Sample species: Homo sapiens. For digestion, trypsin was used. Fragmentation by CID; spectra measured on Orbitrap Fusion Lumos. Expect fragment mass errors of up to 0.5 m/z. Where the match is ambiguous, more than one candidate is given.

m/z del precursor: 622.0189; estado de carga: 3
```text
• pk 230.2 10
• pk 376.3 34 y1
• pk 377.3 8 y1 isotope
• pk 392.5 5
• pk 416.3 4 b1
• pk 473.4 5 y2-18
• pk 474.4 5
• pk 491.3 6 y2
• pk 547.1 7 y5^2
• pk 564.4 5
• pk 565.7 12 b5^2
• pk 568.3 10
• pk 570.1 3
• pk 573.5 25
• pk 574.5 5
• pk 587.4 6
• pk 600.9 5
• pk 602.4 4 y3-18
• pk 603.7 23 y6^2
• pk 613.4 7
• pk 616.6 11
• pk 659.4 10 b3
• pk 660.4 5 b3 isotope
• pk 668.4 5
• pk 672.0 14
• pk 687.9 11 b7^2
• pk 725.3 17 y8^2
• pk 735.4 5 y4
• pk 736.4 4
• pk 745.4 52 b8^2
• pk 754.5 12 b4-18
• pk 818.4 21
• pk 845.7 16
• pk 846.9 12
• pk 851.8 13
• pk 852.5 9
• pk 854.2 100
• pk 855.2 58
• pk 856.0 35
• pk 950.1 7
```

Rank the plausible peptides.
[TMT6plex]-WNELK[TMT6plex]DEDK[TMT6plex] (0.99)